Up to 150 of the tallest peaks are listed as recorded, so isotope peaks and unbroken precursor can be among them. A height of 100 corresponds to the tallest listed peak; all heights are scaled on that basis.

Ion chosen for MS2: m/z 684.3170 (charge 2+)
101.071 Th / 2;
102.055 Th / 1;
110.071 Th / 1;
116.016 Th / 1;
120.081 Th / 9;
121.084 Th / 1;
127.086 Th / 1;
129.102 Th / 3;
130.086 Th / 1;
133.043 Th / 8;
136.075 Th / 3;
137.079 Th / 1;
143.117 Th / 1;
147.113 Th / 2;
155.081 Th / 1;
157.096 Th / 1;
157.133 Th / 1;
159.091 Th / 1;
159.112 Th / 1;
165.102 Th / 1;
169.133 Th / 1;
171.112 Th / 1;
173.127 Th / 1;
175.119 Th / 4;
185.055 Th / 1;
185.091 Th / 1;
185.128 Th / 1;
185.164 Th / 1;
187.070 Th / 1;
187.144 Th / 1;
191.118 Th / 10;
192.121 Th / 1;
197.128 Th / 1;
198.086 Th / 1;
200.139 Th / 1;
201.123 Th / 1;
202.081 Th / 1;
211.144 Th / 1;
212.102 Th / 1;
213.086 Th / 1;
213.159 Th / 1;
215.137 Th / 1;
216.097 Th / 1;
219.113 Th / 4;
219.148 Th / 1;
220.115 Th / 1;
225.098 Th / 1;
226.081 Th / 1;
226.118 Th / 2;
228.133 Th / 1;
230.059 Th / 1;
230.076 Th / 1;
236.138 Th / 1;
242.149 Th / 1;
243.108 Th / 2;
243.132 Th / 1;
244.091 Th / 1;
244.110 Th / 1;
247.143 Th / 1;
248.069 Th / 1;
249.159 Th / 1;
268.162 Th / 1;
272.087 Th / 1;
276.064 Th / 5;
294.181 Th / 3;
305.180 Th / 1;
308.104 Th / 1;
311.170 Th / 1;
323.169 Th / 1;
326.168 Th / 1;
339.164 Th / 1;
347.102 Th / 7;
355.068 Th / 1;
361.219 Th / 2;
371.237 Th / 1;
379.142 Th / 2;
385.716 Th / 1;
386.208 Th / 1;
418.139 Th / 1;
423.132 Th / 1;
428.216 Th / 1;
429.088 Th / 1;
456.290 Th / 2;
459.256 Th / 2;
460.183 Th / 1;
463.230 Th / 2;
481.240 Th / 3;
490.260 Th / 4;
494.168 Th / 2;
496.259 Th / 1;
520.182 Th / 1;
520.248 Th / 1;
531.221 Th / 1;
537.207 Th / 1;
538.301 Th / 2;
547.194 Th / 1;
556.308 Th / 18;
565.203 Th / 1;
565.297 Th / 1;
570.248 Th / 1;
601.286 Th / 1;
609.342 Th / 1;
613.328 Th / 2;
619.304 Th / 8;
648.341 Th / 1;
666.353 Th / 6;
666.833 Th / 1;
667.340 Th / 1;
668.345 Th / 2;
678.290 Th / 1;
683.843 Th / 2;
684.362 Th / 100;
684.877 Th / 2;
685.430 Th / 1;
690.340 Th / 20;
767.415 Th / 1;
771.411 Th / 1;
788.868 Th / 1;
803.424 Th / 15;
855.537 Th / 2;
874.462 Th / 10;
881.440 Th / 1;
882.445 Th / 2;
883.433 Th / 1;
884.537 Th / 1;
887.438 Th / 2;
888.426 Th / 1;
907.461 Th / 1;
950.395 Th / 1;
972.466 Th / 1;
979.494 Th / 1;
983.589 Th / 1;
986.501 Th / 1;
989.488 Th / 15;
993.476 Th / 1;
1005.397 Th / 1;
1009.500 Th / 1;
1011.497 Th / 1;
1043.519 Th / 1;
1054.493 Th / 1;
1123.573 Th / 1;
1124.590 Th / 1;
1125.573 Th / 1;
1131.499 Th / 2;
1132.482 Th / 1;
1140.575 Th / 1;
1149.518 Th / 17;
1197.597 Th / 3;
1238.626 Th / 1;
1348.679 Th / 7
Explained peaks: 175.119 y1 +R, 361.219 y3 +SV, 490.260 y4 +E, 619.304 y5 +E, 690.340 y6 +A, 803.424 y7 +L, 874.462 y8 +A, 989.488 y9 +D, 1149.518 y10 +C[+57.0215], 219.113 b2 +AF, 379.142 b3 +C[+57.0215], 494.168 b4 +D, 565.203 b5 +A, 678.290 b6 +L, 972.466 y9-NH3, 1131.499 y10-H2O, 1132.482 y10-NH3, 547.194 b5-H2O, 191.118 a2, 157.133 int(AL-CO), 185.128 int(AL), 187.070 int(DA), 248.069 int(C[+57.0215]D-CO), 276.064 int(C[+57.0215]D), 308.104 int(FC[+57.0215]), 347.102 int(C[+57.0215]DA), 423.132 int(FC[+57.0215]D), 460.183 int(C[+57.0215]DAL), 102.055 Imm-E, 120.081 Imm-F, 133.043 Imm-C(cam), 121.084 Imm-F isotope, 192.121 a2 isotope, 220.115 b2 isotope
What it could be:
  AFC[+57.0215]DALAEESVR 0.99
Molecular formula: C57H90N16O21S | Calculated monoisotopic mass: 1366.6187 Da | Error: +0.5 ppm | Backbone bonds with an ion: 9 of 11 | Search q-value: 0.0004 | Precursor neutral mass: 1366.619 Da | Stretches of unproven order: A1-F2, S10-V11

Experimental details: Material from Nicotiana benthamiana was analysed. The sample: material: leaf nuclear fractions and isolated Cajal bodies; extract: fluorescence-activated sorted nuclei and particles, crosslink reversed; method: label-free, Orbitrap Exploris 480, top20 HCD; pooled peak list. The digestion used trypsin. The software merged each recognised isotope cluster into one peak at charge 1.